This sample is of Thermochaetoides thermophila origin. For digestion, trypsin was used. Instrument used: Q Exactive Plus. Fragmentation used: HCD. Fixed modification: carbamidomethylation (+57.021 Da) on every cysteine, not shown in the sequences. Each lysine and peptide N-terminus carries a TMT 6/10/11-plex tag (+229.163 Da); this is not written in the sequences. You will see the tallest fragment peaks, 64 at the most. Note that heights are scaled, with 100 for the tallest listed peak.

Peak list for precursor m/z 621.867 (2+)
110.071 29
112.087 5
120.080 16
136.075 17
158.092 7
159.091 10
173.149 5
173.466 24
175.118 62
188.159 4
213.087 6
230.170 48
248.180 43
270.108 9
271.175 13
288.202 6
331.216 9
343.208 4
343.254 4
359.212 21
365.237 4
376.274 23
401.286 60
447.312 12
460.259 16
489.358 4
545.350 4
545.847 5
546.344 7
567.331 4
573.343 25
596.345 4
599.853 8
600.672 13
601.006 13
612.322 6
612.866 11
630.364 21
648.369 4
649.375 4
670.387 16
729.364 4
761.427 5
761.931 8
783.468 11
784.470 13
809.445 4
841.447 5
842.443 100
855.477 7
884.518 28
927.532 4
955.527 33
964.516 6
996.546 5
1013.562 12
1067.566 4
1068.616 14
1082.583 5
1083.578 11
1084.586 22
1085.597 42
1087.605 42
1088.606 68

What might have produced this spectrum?
ETIGPDILR
Match confidence: 0.99

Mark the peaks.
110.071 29 ?
112.087 5 imm(R-NH3)
120.080 16 ?
136.075 17 ?
158.092 7 y1-NH3
159.091 10 ?
173.149 5 ?
173.466 24 ?
175.118 62 y1
188.159 4 ?
213.087 6 internal-PD
230.170 48 tag ion
248.180 43 ?
270.108 9 internal-GPD
271.175 13 y2-NH3
288.202 6 y2
331.216 9 a1
343.208 4 ?
343.254 4 ?
359.212 21 b1
365.237 4 ?
376.274 23 ?
401.286 60 y3
447.312 12 ?
460.259 16 b2
489.358 4 ?
545.350 4 a3
545.847 5 ?
546.344 7 ?
567.331 4 ?
573.343 25 b3
596.345 4 ?
599.853 8 ?
600.672 13 ?
601.006 13 ?
612.322 6 ?
612.866 11 precursor-H2O++
630.364 21 b4
648.369 4 ?
649.375 4 ?
670.387 16 y6
729.364 4 ?
761.427 5 ?
761.931 8 ?
783.468 11 y7
784.470 13 ?
809.445 4 ?
841.447 5 ?
842.443 100 b6
855.477 7 ?
884.518 28 y8
927.532 4 a7
955.527 33 b7
964.516 6 ?
996.546 5 ?
1013.562 12 ?
1067.566 4 ?
1068.616 14 b8
1082.583 5 ?
1083.578 11 ?
1084.586 22 ?
1085.597 42 ?
1087.605 42 ?
1088.606 68 ?